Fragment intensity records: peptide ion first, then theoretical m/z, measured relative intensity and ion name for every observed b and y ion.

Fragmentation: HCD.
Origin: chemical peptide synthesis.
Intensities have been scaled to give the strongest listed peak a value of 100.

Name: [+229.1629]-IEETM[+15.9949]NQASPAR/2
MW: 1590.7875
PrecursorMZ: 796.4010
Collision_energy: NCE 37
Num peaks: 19
175.119 69 y1
246.156 5 y2
343.209 51 y3
343.254 95 b1
430.241 20 y4
472.297 100 b2
501.278 20 y5
601.339 64 b3
629.337 15 y6
702.387 49 b4
743.379 49 y7
849.423 11 b5
963.465 8 b6
991.463 7 y9
1091.524 8 b7
1120.505 7 y10
1162.561 10 b8
1249.548 25 y11
1417.683 7 b11

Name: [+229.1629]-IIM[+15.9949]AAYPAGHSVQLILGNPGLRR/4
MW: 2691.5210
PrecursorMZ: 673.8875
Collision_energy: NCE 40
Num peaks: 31
175.119 24 y1
299.693 3 y5^2
331.220 2 y2
343.254 23 b1
356.714 2 y6^2
441.767 4 y8^2
456.338 36 b2
498.309 2 y9^2
520.642 2 y14^3
554.851 4 y10^2
563.329 2 y16^3
595.680 6 y17^3
598.378 6 y5
603.374 28 b3
618.880 6 y11^2
668.415 13 y12^2
673.713 7 y19^3
674.411 100 b4
679.360 4 b11^2
711.931 23 y13^2
712.421 17 y6
745.448 34 b5
769.443 6 y7
780.460 7 y14^2
808.971 18 y15^2
844.489 23 y16^2
882.527 6 y8
893.016 45 y17^2
908.511 12 b6
974.547 4 y18^2
995.611 3 y9

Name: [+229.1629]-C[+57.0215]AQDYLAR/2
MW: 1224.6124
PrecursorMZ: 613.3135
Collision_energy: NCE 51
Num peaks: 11
175.119 100 y1
246.156 16 y2
359.240 7 y3
390.201 69 b1
461.238 42 b2
522.303 33 y4
589.297 25 b3
637.330 3 y5
704.323 96 b4
836.426 2 y7
867.387 3 b5

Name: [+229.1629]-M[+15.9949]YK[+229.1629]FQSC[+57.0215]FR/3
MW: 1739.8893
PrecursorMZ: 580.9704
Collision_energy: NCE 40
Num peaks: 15
175.119 100 y1
322.187 20 y2
377.206 7 b1
449.267 18 b3^2
482.218 18 y3
522.801 9 b4^2
569.250 27 y4
586.831 7 b5^2
601.321 20 y7^2
630.347 4 b6^2
682.853 67 y8^2
697.309 24 y5
710.362 11 b7^2
844.377 49 y6
1201.635 4 y7

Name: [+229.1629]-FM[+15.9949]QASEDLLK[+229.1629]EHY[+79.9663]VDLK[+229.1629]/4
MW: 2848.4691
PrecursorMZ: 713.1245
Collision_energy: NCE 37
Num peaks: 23
376.276 100 y1
377.239 12 b1
489.360 90 y2
523.953 13 y8^3
524.274 17 b2
542.276 18 y6^2
561.648 12 y9^3
599.342 36 y10^3
604.387 71 y3
635.338 18 b12^3
652.333 24 b3
680.699 9 y12^3
703.455 62 y4
716.348 15 b13^3
723.370 20 b4
785.426 17 y8^2
810.402 13 b5
819.452 21 b10^2
841.968 17 y9^2
883.974 31 b11^2
898.510 16 y10^2
946.485 31 y5
1054.471 27 b7

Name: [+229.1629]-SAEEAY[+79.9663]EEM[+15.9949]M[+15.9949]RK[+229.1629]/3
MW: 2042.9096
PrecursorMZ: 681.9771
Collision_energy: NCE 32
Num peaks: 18
266.692 48 y2^2
317.202 46 b1
340.210 33 y3^2
376.276 84 y1
388.239 33 b2
413.727 71 y4^2
478.249 75 y5^2
517.282 67 b3
646.325 100 b4
664.285 14 y7^2
699.803 41 y8^2
717.362 66 b5
764.325 16 y9^2
828.846 10 y10^2
834.828 22 b11^2
960.391 42 b6
1089.434 43 b7
1218.476 43 b8

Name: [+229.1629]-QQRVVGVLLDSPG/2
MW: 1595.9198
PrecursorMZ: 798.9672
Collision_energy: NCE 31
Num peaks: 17
173.092 33 y2
260.124 8 y3
358.229 2 b1
449.277 2 b6^2
498.811 7 b7^2
555.353 16 b8^2
601.319 1 y6
611.895 11 b9^2
669.409 100 b10^2
712.925 39 b11^2
761.451 3 b12^2
840.525 2 b5
996.615 4 b7
1109.699 3 b8
1222.783 2 b9
1337.810 9 b10
1424.842 5 b11

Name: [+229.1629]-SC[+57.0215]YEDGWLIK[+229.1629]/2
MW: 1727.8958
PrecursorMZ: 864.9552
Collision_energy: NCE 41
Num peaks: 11
317.202 15 b1
376.276 100 y1
477.233 37 b2
489.360 44 y2
602.444 46 y3
769.339 22 b4
845.545 34 y5
884.366 72 b5
941.387 49 b6
1127.467 18 b7
1240.551 18 b8

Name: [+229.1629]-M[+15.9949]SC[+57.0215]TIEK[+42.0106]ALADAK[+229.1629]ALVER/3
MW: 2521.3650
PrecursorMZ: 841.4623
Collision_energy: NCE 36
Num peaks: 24
175.119 33 y1
304.162 7 y2
403.230 4 y3
508.327 100 y7^2
516.314 5 y4
565.840 8 y8^2
569.278 8 b7^2
587.351 8 y5
601.359 10 y9^2
657.901 9 y10^2
693.419 7 y11^2
725.316 6 b4
778.472 22 y12^2
838.400 6 b5
842.993 9 y13^2
899.535 5 y14^2
967.443 9 b6
1015.646 16 y7
1030.075 13 y16^2
1073.591 21 y17^2
1130.673 11 y8
1201.710 20 y9
1314.794 9 y10
1385.831 9 y11